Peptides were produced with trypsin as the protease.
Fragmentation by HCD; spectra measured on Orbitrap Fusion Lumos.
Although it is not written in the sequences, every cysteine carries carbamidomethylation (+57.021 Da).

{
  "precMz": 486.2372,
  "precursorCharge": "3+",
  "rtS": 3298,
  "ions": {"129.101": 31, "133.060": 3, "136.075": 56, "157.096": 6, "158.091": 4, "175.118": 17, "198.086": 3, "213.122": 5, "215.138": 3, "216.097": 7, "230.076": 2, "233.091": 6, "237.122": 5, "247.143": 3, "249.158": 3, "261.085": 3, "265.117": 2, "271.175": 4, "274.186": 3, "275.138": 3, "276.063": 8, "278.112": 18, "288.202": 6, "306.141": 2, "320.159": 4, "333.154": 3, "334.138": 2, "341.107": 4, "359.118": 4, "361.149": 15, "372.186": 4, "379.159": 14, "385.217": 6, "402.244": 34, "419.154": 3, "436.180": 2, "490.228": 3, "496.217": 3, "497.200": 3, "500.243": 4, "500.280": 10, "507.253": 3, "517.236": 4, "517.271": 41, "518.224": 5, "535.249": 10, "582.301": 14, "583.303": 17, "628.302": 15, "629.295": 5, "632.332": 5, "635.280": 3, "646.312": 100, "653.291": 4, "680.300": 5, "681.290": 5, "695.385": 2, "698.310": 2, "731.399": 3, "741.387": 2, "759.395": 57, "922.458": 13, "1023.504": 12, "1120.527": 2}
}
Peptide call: GVYNTYIEDNLR (99%)
PTMs: none | Formula: C64H97N17O22 | Monoisotopic mass: 1455.6994 Da | Explained intensity: 80% | Bond coverage: 10 of 11 | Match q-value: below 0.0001
Peak labels:
ion	m/z
a2	129.101
imm. Y	136.075
b2	157.096
y1-NH3	158.091
y1	175.118
int NT-H2O	198.086
int NT	216.097
int DN	230.076
int TY-CO	237.122
int TY	265.117
y2-NH3	271.175
int YN	278.112
y2	288.202
b3	320.159
int EDN-H2O	341.107
int EDN	359.118
int YNT-H2O	361.149
int YNT	379.159
y3-NH3	385.217
y3	402.244
y4-NH3	500.243
a5	507.253
b5-H2O	517.236
y4	517.271
b5-NH3	518.224
b5	535.249
y5-H2O	628.302
y5	646.312
b6-H2O	680.300
b6-NH3	681.290
b6	698.310
y6-H2O	741.387
y6	759.395
y7	922.458
y8	1023.504
y9-NH3	1120.527